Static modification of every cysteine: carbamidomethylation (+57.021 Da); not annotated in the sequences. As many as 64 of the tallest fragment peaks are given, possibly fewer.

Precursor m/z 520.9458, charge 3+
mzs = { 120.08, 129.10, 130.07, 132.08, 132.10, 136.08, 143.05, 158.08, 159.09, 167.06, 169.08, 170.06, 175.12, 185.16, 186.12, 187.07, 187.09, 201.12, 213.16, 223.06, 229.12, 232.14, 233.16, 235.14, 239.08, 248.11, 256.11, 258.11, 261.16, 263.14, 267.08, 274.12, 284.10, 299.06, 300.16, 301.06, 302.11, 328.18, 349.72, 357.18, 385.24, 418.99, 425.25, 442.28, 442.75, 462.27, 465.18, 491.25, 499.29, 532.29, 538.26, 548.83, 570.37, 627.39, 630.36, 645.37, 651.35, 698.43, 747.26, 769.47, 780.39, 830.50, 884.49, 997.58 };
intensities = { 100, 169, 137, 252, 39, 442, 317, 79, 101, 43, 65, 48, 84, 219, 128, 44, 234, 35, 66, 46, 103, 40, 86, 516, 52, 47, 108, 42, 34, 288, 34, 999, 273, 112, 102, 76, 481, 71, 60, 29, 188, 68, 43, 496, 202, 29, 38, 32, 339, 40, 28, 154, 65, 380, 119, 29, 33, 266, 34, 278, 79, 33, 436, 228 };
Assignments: y1 +R = 175.12; y2 +G = 232.14; y4 +PL = 442.28; y5 +K = 570.37; y6 +G = 627.39; y7 +A = 698.43; y7^2 = 349.72; y8 +A = 769.47; y8^2 = 385.24; y9 +D = 884.49; y9^2 = 442.75; y10 +I = 997.58; y10^2 = 499.29; y11^2 +V = 548.83; y12^2 +Y = 630.36; b2 +DW = 302.11; b3 +Y = 465.18; y4-NH3 = 425.25; b2-H2O = 284.10; a2 = 274.12; internal-VI-CO = 185.16; internal-GK = 186.12; internal-DA = 187.07; internal-ID-CO = 201.12; internal-VI = 213.16; internal-ID = 229.12; internal-YV-CO = 235.14; internal-DAA = 258.11; internal-YV = 263.14; internal-IDA = 300.16; internal-VID = 328.18; internal-YVID = 491.25; imm Y = 136.08; imm W = 159.09
Matches:
  DWYVIDAAGKPLGR, probability 0.99
Precursor error: +3.8 ppm
Explained intensity: 75%
Cleavages seen: 11 of 13
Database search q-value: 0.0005
From protein: Large ribosomal subunit protein uL13 (rplM, F4LSW9)
Protein positions: 14-27
Species: Tepidanaerobacter acetatoxydans
Precursor neutral mass: 1559.816 Da
Stretches of unproven order: D1-W2, P11-L12

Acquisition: Sample conditions: organism: SEM1b microbial consortium (Ruminiclostridium thermocellum, Coprothermobacter proteolyticus, Methanothermobacter thermautotrophicus and others); material: cells from culture; medium: spruce cellulose medium; time: 13 h. The protease used was trypsin. The mass spectrometer used was Q Exactive, with HCD as the fragmentation method.